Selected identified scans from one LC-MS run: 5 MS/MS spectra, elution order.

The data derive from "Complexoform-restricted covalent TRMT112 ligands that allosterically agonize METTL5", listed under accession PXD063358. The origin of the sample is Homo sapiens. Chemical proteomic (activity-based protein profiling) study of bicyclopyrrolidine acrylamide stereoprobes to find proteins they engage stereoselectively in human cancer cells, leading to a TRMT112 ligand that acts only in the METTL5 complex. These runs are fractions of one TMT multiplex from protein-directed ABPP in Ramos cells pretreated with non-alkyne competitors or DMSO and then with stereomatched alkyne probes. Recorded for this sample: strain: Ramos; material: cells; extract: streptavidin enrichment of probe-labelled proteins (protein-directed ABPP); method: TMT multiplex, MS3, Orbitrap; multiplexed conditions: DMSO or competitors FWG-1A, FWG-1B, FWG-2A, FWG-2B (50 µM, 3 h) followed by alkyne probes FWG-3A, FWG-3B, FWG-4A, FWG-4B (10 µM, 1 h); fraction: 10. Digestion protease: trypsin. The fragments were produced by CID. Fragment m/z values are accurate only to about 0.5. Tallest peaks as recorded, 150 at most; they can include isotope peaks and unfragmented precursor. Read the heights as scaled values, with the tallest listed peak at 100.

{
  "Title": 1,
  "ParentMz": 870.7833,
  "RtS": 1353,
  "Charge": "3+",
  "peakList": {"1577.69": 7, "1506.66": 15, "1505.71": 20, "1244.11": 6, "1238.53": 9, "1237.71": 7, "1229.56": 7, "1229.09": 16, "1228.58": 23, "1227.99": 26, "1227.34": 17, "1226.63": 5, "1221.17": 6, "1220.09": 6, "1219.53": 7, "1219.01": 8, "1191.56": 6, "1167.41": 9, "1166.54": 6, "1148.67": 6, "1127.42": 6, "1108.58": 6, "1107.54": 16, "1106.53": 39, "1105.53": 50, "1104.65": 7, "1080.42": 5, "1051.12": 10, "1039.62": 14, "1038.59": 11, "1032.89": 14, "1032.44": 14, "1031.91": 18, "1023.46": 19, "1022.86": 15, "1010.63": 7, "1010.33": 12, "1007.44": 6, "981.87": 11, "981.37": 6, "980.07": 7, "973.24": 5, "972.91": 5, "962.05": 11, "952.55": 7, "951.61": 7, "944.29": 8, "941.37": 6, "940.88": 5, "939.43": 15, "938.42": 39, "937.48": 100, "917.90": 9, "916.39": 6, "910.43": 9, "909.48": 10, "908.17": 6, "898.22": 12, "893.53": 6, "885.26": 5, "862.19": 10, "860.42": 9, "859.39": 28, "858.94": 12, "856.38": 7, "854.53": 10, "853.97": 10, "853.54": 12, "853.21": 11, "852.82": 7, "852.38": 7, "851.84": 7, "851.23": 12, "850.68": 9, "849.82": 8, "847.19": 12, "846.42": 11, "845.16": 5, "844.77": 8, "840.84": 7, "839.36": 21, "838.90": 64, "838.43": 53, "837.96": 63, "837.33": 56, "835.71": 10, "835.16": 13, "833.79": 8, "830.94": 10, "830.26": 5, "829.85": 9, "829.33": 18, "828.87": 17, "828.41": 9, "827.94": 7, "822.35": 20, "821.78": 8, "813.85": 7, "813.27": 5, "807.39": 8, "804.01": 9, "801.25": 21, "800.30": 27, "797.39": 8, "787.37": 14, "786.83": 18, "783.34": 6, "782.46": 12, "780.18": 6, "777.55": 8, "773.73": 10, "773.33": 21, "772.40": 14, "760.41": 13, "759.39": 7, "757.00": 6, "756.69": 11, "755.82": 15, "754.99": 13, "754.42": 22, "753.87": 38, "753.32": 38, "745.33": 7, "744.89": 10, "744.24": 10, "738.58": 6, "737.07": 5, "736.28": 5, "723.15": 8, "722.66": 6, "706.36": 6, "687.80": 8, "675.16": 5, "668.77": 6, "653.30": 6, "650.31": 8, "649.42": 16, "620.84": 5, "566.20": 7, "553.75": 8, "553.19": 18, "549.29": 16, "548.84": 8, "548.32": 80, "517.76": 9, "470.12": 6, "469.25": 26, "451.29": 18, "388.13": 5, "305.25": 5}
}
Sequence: (+304.21)-SSSSFHPAPGNAQSSSQTPK(+304.21), probability 99%
Peak identities: 937.48 b6, 548.32 y2, 837.33 y14(2+), 1105.53 b8, 938.42 b6 iso1, 1106.53 b8 iso1, 753.87 y12(2+), 800.30 b5, 469.25 b6(2+), 1505.71 y12, 553.19 b8(2+), 451.29 y1, 786.83 b13(2+), 1031.91 b18(2+), 649.42 y3, 1506.66 y12 iso1, 1022.86 y17(2+) or b18-18(2+), 772.40 a5, 760.41 y4-17, 846.42 y5-18, 1038.59 y7, 909.48 a6, 917.90 b16(2+), 517.76 b7(2+), 687.80 b11(2+), 777.55 y4, 650.31 y3 iso1, 1237.71 y9, 759.39 y4-18, 566.20 b3, 951.61 y6, 653.30 b4, 1166.54 y8, 1148.67 y8-18

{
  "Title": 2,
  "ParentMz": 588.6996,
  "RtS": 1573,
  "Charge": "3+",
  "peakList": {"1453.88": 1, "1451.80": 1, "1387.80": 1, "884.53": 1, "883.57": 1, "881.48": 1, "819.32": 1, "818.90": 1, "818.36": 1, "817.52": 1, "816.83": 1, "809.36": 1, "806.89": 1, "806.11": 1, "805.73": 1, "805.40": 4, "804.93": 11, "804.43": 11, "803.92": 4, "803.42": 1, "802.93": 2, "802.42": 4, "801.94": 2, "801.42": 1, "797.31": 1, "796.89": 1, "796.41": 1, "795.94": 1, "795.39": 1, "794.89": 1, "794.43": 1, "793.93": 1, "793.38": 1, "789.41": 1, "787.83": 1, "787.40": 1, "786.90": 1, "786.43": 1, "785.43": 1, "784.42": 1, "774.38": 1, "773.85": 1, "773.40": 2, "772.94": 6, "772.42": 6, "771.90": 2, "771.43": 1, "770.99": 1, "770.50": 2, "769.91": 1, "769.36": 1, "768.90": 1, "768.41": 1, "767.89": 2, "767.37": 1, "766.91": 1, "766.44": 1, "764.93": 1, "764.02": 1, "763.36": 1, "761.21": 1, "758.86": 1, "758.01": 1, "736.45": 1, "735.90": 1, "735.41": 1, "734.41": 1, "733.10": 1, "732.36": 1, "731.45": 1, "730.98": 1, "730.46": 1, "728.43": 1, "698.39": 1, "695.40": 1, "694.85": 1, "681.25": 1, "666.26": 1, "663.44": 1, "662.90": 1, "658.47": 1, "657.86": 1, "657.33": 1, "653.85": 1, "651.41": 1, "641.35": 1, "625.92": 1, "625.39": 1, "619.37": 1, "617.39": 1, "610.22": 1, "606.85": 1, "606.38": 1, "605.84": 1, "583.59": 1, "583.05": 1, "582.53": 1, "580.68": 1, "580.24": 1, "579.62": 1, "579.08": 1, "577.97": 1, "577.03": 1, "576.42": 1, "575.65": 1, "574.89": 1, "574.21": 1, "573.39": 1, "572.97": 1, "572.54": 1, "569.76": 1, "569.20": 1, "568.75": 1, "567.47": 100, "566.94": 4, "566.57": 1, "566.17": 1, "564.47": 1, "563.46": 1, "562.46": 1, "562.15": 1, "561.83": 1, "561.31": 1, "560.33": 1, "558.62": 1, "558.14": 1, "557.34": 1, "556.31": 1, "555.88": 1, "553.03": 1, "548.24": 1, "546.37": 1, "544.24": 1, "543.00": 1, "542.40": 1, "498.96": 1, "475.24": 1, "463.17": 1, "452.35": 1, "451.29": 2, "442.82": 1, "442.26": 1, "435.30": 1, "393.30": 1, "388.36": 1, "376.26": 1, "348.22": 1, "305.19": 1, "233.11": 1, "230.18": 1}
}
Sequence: (+304.21)-ASM(+15.99)ASLK(+304.21)K(+304.21), probability 90%
Peak identities: none made

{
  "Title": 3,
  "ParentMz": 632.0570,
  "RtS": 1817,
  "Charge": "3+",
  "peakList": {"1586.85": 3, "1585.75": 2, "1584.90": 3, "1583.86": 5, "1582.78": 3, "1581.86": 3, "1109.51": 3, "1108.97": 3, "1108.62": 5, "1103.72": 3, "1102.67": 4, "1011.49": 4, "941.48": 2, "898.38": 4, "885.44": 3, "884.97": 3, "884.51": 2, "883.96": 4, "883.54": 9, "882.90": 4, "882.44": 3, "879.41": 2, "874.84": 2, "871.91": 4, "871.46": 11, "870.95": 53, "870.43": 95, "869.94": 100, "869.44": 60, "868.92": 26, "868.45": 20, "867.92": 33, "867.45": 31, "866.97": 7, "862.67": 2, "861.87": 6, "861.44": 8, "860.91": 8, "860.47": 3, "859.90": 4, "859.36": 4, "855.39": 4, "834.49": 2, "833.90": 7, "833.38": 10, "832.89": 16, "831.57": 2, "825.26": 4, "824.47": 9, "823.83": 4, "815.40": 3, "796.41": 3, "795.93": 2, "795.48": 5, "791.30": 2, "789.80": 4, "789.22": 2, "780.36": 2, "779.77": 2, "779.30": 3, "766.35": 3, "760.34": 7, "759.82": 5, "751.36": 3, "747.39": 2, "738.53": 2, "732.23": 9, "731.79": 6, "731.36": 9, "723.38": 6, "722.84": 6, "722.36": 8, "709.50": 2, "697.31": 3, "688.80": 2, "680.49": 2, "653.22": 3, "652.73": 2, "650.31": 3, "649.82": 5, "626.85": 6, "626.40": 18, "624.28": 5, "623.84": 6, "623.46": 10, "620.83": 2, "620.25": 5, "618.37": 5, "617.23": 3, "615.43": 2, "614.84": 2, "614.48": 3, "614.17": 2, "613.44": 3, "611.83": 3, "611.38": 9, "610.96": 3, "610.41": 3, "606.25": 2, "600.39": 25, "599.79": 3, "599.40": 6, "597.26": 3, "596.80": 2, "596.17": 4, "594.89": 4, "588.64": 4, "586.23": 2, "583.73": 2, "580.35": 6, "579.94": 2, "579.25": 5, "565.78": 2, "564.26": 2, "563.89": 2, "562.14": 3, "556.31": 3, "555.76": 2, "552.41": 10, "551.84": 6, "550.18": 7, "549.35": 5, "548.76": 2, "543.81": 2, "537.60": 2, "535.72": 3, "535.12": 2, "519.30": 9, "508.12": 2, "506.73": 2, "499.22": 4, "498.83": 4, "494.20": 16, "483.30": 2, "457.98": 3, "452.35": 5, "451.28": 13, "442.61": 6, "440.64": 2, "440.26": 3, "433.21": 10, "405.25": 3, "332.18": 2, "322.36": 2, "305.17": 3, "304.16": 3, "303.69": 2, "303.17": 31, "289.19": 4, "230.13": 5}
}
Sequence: (+304.21)-QYTSNIK(+304.21)K(+304.21), probability 90%
Peak identities: 626.40 parent-18(3+), 451.28 y1, 433.21 b1, 731.36 y7(2+), 883.54 y2, 452.35 y1 iso1, 1011.49 b6, 898.38 b5, 596.17 b2, 697.31 b3, 405.25 a1

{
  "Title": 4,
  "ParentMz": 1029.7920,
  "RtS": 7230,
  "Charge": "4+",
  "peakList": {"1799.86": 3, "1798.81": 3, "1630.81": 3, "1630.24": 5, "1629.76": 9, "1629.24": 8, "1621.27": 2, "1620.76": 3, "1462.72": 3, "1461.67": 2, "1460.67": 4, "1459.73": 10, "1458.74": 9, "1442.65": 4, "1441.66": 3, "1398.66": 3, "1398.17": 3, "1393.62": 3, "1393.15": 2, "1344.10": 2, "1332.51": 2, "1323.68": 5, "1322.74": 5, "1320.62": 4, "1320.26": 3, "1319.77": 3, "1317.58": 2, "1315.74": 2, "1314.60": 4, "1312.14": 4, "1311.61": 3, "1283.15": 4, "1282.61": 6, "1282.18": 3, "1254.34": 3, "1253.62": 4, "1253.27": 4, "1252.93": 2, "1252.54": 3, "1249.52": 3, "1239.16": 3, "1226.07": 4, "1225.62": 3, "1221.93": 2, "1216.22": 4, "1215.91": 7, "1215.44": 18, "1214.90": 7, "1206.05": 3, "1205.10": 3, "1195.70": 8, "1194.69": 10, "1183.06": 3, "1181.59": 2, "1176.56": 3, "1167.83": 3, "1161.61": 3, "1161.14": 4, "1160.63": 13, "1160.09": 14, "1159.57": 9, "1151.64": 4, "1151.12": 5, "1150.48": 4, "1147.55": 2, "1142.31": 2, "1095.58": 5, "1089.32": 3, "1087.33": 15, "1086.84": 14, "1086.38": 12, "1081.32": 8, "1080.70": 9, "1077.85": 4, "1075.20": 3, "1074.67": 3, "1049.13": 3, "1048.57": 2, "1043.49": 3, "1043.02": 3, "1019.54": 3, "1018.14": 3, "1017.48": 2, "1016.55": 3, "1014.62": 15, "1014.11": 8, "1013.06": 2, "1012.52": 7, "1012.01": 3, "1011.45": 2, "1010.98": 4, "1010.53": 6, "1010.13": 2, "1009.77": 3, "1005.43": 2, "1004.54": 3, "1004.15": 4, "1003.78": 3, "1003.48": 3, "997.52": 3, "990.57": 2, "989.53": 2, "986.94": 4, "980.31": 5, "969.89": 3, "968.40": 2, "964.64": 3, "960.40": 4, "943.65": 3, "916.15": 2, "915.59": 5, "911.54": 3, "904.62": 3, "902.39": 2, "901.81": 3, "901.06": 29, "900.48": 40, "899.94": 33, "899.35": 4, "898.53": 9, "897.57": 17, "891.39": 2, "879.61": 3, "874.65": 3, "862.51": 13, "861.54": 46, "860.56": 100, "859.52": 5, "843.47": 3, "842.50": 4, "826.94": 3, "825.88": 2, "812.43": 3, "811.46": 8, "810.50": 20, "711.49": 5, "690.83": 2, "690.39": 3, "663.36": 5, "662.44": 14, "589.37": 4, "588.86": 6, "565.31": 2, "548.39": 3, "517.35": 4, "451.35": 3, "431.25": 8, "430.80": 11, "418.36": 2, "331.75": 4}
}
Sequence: (+304.21)-ATAYVSPTVQGSSNMPLSNGLQLYSNTGIPTPNK(+304.21), probability 90%
Peak identities: 860.56 y5, 861.54 y5 iso1, 899.94 b15(2+), 810.50 b5, 897.57 b6, 662.44 y3, 1160.09 y19(2+), 430.80 y5(2+), 1194.69 b9, 898.53 b6 iso1, 1195.70 b9 iso1, 811.46 b5 iso1, 1629.24 b29(2+), 711.49 b4, 1322.74 b10, 663.36 y3 iso1, 1095.58 b8, 842.50 y5-18, 451.35 y1, 1282.18 y21(2+), 565.31 y2

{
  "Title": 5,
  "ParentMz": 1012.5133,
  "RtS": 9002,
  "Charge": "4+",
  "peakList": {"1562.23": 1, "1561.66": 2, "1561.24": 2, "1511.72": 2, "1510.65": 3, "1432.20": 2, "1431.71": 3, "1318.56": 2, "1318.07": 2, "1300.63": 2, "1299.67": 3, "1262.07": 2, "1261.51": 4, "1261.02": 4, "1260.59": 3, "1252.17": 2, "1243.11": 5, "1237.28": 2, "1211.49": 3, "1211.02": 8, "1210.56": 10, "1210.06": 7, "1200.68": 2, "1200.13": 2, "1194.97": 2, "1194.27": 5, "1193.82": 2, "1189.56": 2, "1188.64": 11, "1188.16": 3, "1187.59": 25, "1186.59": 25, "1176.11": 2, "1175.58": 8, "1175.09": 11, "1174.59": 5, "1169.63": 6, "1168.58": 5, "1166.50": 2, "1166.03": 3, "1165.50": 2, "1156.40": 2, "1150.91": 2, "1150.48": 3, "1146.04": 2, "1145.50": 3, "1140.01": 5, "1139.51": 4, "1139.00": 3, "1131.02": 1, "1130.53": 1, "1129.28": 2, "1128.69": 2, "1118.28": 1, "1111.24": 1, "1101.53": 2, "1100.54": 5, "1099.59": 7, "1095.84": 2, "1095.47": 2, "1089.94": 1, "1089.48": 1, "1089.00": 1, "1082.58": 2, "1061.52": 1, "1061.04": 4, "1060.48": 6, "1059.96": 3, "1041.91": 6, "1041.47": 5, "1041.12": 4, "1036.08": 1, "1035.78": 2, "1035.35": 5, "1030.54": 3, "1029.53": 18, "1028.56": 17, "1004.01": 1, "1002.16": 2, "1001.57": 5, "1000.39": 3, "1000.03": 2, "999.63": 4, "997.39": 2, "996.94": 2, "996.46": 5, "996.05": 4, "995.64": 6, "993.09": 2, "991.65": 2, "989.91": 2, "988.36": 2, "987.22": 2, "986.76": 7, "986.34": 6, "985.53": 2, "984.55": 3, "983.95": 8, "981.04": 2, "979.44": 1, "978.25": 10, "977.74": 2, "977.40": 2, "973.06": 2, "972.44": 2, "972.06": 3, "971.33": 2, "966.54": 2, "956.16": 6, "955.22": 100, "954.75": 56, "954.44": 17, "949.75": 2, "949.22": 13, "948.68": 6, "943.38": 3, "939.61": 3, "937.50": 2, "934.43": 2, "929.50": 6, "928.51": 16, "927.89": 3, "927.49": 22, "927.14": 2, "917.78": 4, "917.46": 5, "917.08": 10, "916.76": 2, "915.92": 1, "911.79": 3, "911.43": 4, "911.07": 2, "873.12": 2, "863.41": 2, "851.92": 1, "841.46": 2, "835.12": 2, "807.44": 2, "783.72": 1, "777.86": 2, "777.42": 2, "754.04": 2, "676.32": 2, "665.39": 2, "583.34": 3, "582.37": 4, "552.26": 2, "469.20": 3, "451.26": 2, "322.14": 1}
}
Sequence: (+304.21)-YPQAVFLEVDVHQC(+57.02)QGTAATNNISATPTFLFFR, probability 99%
Peak identities: 954.75 b23(3+), 1186.59 y10, 927.49 y7, 1028.56 y8, 1210.56 b19(2+), 1099.59 y9, 1174.59 b18(2+), 1100.54 y9 iso1, 1168.58 y10-18, 582.37 y4, 1299.67 y11, 469.20 y3, 863.41 b5, 1300.63 y11 iso1